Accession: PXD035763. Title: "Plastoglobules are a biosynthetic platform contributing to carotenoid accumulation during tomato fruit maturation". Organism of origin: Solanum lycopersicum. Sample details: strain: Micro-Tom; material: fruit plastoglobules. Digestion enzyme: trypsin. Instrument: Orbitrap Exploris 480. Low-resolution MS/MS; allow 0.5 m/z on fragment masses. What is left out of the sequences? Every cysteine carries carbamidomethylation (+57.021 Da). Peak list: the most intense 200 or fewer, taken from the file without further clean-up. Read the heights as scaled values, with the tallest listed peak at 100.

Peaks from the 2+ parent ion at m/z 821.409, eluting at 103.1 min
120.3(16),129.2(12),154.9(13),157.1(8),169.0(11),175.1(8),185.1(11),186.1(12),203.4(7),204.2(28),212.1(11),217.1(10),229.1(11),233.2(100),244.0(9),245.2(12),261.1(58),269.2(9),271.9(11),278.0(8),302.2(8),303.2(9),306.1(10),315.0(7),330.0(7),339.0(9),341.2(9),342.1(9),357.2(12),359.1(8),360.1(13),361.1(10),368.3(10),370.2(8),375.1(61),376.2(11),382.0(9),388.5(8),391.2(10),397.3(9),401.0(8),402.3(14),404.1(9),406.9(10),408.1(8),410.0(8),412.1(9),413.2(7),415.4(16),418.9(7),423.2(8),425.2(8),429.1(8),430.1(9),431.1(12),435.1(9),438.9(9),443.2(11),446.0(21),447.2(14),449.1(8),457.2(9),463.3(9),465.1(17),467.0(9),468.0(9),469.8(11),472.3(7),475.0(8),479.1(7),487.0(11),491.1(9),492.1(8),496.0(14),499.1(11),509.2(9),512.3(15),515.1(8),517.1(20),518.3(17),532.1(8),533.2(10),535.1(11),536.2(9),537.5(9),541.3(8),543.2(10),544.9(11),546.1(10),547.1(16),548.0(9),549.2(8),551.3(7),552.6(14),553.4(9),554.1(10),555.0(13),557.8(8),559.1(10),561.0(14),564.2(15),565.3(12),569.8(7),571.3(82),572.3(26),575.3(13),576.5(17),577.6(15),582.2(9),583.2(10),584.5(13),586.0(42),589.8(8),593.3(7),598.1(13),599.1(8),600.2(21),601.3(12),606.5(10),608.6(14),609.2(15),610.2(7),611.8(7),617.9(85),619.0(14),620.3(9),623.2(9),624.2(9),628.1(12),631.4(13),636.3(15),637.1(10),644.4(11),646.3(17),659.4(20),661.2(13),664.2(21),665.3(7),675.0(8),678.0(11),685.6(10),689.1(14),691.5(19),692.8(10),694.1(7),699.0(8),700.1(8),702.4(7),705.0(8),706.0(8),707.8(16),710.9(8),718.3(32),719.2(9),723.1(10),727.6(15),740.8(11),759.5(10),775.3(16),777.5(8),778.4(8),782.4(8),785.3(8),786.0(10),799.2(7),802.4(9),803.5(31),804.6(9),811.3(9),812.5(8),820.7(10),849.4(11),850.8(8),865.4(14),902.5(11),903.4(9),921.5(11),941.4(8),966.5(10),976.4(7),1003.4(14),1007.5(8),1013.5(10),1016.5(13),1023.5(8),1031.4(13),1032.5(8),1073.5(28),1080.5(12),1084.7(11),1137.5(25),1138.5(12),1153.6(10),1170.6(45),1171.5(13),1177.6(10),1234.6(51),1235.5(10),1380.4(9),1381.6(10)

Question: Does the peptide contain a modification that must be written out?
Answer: Yes, report oxidation on M9.

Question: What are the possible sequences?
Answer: FIFPGGGTM[Oxidation]FPNGVGK [99%]

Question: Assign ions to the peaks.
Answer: a2 233.2, y13++ 617.9, y6 571.3, b2 261.1, y13 1234.6, y7 718.3, y2 204.2, y6 M+1 572.3, y12 1137.5, y8 865.4, y4 360.1, y2-H2O 186.1, y12 M+1 1138.5, y11 1080.5, y14 1381.6, y13 M+1 1235.5, y9 966.5, y3 303.2, y7 M+1 719.2, y5-NH3 457.2, y10 1023.5

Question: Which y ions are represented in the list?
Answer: y2, y3, y4, y6, y7, y8, y9, y10, y11, y12, y13 and y14.